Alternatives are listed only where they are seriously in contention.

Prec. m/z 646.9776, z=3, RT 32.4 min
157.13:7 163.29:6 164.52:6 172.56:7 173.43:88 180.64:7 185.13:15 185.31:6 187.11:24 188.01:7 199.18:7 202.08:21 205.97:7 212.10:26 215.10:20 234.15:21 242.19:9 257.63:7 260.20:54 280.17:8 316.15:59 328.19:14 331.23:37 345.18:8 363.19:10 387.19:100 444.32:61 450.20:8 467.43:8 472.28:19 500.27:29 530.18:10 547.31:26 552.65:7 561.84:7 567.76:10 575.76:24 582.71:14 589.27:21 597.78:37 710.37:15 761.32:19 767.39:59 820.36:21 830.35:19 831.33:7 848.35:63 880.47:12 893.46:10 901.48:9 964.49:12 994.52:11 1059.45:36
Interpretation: RPDYDGGSPNIGYALESK
Confidence in the match: firm, 99%
Other candidates: none close
Mods: none; Formula: C84H127N23O30; Theoretical neutral mass: 1937.9119 Da; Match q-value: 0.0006; Precursor neutral mass: 1937.911 Da; Order taken from the database: R1-G7, A14-L15, S17-K18
Marked peaks:
* 848.35 = b8
* 767.39 = y7
* 1059.45 = b10
* 547.31 = y5
* 820.36 = a8
* 234.15 = y2
* 830.35 = b8-H2O
* 761.32 = b7
* 710.37 = y6
* 880.47 = y8
* 994.52 = y9
* 363.19 = y3
* 345.18 = y3-H2O
* 831.33 = b8-NH3

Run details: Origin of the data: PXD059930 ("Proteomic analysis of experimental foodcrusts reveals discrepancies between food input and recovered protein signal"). The protein sample was treated with trypsin for digestion. Spectra from Orbitrap Fusion, fragmentation method HCD.